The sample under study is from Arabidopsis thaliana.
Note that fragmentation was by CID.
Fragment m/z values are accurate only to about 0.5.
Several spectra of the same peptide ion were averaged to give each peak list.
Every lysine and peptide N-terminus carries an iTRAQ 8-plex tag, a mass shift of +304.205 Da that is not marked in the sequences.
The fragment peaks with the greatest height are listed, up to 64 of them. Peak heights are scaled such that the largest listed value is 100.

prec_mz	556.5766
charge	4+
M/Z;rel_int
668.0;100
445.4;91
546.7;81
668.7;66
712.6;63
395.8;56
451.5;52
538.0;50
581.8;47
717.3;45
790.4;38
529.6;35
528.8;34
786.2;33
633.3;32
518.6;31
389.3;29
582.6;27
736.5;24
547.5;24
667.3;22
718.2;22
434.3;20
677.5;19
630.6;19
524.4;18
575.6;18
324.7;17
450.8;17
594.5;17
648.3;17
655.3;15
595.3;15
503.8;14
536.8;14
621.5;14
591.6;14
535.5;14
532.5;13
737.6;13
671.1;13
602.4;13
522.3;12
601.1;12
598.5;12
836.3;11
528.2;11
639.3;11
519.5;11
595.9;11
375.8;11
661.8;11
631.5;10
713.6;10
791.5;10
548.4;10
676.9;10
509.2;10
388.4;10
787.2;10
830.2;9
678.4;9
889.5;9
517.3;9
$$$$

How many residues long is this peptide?
Length: 15 residues.

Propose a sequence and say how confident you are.
EENLVFLPGDALGLK [confident]

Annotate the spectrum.
434.3 b1 | 451.5 y1 | 538.0 y8^2 | 575.6 b7^2 | 594.5 y9^2 | 621.5 y3 | 668.0 y10^2 | 677.5 b3 | 678.4 b3 iso1 | 717.3 y11^2 | 790.4 b4 | 791.5 b4 iso1 | 889.5 b5

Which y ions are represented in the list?
y1, y3, y8, y9, y10 and y11.

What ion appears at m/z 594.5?
Ion y9^2 is the peak at m/z 594.5: the last 9 residues (LPGDALGLK), charge 2+.

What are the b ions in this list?
b1, b3, b4, b5 and b7.